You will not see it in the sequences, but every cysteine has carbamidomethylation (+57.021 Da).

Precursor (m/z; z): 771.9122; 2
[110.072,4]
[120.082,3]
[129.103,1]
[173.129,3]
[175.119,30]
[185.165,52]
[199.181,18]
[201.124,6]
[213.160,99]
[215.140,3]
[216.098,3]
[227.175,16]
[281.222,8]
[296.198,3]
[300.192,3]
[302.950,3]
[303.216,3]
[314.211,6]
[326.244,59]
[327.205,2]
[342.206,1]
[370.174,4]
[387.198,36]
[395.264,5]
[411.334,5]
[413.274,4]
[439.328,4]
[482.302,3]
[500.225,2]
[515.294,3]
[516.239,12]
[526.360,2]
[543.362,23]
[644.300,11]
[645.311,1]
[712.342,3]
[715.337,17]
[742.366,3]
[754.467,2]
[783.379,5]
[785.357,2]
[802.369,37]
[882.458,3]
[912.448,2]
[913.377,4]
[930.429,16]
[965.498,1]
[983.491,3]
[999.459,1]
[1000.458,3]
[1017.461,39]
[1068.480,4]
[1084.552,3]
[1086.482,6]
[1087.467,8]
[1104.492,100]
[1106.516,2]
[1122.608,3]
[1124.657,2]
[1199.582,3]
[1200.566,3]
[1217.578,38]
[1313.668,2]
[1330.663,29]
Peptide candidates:
* IVLLSSQSAQEPDR, very strong
Molecular formula: C65H111N19O24
Precursor error: +3.2 ppm
Source protein: Hydroxylase (FRAAL4824, Q0RGC3)
Position in protein: 86-99
Protein's organism: Frankia alni
Order taken from the database: I1-V2, P12-D13
Peak identities: {"y1+": 175.119, "y3+": 387.198, "y4+": 516.239, "y5+": 644.300, "y6+": 715.337, "y7+": 802.369, "y8+": 930.429, "y9+": 1017.461, "y10+": 1104.492, "y11+": 1217.578, "y12+": 1330.663, "b2+": 213.160, "b3+": 326.244, "b4+": 439.328, "b5+": 526.360, "y3-NH3+": 370.174, "y9-H2O+": 999.459, "y9-H2O++": 500.225, "y10-H2O+": 1086.482, "y10-NH3+": 1087.467, "a2+": 185.165, "a4+": 411.334, "int LS-CO": 173.129, "int LL-CO": 199.181, "int LS": 201.124, "int SQ": 216.098, "int LL": 227.175, "int VLLS": 413.274}

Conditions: organism=Frankia alni ACN14a. Digestion enzyme: trypsin. The instrument used was Q Exactive.